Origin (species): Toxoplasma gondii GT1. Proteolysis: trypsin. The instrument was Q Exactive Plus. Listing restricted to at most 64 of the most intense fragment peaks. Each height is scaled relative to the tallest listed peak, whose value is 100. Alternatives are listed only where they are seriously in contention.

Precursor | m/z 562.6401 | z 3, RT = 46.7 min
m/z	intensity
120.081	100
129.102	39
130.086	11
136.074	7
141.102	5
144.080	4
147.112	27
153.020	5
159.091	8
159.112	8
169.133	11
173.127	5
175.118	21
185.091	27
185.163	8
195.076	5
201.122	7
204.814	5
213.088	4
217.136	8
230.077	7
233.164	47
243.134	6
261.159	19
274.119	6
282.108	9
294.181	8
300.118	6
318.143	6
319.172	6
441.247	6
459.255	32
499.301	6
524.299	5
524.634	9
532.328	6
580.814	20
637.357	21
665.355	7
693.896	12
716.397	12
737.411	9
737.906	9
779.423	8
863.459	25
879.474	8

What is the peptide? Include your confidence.
DPSILHRPELSFFK
Match probability: 99%

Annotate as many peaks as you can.
147.112: y1; 294.181: y2; 441.247: y3; 580.814: y9++; 637.357: y10++; 693.896: y11++; 737.411: y12++; 213.088: b2; 300.118: b3; 129.102: y1-H2O; 130.086: y1-NH3; 195.076: b2-H2O; 282.108: b3-H2O; 185.091: a2; 173.127: SI-CO internal; 201.122: SI internal; 243.134: EL internal; 120.081: immonium F; 737.906: y12++ iso1

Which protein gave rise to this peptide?
Hsp70 interacting protein HIP (TGGT1_232660, S7WBV4), residues 22 to 35.

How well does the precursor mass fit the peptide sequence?
Calc. m/z 562.6385, error +2.8 ppm.

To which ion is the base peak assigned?
Identity of m/z 120.081: immonium F - the immonium ion of phenylalanine.

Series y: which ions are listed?
y1, y2, y3, y9, y10, y11 and y12.